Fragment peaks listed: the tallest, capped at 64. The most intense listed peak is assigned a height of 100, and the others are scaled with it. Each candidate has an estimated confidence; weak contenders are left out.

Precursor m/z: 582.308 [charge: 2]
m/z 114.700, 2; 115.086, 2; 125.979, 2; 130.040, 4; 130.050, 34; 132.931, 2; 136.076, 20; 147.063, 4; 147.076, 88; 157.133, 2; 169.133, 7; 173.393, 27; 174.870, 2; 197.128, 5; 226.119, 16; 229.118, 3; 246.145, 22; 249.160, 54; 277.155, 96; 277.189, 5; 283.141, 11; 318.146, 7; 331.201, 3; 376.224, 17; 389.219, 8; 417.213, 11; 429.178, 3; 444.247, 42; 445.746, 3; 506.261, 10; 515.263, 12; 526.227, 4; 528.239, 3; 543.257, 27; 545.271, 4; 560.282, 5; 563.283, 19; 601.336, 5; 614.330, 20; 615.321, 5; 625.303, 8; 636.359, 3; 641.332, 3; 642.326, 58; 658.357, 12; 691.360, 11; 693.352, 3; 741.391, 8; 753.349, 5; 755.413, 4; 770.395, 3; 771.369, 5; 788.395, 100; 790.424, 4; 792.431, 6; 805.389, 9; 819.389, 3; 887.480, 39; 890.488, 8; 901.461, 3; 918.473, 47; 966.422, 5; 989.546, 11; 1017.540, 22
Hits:
1. YLVPQGPYVQ - 99%
Calculated mass: 1162.6023 Da; Matched intensity: 72%; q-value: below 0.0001; Species: Ferrimicrobium acidiphilum; Neutral mass: 1162.601 Da; Residues the ladder does not order: Y1-L2, P4-Q5
Peak identities: 147.076 y1 | 246.145 y2 | 506.261 y4 | 563.283 y5 | 788.395 y7 | 277.155 b2 | 376.224 b3 | 601.336 b5 | 658.357 b6 | 755.413 b7 | 918.473 b8 | 1017.540 b9 | 130.050 y1-NH3 | 229.118 y2-NH3 | 771.369 y7-NH3 | 641.332 b6-NH3 | 249.160 a2 | 989.546 a9 | 169.133 internal VP-CO | 197.128 internal VP | 226.119 internal PQ | 283.141 internal PQG | 318.146 internal GPY | 417.213 internal GPYV | 543.257 internal PQGPY | 642.326 internal PQGPYV | 136.076 immonium Y

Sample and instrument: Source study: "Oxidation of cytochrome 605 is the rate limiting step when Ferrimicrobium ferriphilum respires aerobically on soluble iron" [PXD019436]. The sample derives from Ferrimicrobium acidiphilum DSM 19497. Digestion protease: trypsin. Instrument and fragmentation method: Orbitrap Fusion, HCD.